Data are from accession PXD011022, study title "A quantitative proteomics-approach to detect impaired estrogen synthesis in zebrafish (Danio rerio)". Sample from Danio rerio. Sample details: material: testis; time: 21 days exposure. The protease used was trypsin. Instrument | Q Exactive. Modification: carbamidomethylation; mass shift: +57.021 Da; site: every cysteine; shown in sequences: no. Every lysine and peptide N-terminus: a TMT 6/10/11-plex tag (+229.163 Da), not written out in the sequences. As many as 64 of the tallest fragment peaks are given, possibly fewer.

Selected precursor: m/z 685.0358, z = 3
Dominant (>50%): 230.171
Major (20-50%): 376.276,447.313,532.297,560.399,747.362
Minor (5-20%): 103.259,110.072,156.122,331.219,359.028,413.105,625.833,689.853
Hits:
* TMKEDADEDIAK: 99%
Molecular formula: C79[13C]12H152N17[15N]3O30S; Matched intensity: 83%; Cleavages seen: 6 of 11; Protein: Calmegin (clgn, Q08BY9); Position in protein: 89-100; Measured neutral mass: 2052.086 Da; Residues whose order the peaks leave open: M2-D5, A6-E8
Ion assignments: 230.171 (whole tag), 331.219 (b1+), 376.276 (y1+), 447.313 (y2+), 532.297 (b5++), 560.399 (y3+), 689.853 (b8++), 747.362 (b9++)